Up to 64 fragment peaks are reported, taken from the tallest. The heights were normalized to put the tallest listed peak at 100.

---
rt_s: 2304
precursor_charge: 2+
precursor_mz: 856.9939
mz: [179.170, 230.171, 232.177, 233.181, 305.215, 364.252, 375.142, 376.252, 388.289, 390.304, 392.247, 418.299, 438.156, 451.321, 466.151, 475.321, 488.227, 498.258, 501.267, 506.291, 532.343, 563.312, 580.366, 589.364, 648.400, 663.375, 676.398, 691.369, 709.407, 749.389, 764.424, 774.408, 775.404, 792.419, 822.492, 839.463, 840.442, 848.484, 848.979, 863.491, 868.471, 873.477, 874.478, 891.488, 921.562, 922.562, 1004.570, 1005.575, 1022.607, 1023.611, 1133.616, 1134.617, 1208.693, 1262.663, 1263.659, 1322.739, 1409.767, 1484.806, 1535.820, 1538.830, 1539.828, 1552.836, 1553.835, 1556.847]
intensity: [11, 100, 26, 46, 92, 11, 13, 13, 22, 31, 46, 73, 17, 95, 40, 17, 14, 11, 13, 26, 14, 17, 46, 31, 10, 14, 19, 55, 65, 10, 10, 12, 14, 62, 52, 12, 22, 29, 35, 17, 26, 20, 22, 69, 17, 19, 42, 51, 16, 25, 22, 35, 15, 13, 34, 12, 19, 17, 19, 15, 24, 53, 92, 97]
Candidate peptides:
* (+304.21)-SNGQTVIEEK(+304.21) (good)
Modifications: a TMTpro tag on the N-terminus and a TMTpro tag on K10; Theoretical neutral mass: 1711.9602 Da; Error: +7.6 ppm; Intensity explained: 48%; Bonds covered: 9 of 9; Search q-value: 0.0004; Precursor neutral mass: 1711.973 Da
Peaks accounted for: y1 = 451.321, y2 = 580.366, y3 = 709.407, y4 = 822.492, y5 = 921.562, y6 = 1022.607, b1 = 392.247, b2 = 506.291, b3 = 563.312, b4 = 691.369, b5 = 792.419, b6 = 891.488, b7 = 1004.570, b8 = 1133.616, b9 = 1262.663, y6-NH3 = 1005.575, b5-H2O = 774.408, b6-H2O = 873.477, a1 = 364.252, a4 = 663.375, a5 = 764.424, a6 = 863.491, precursor-NH3^2 = 848.484, intact tag = 305.215, precursor-NH3^2+i = 848.979, b6-H2O+i = 874.478, y5+i = 922.562

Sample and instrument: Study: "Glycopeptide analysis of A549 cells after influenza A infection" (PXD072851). Proteolysis was carried out with trypsin. Acquired with HCD fragmentation.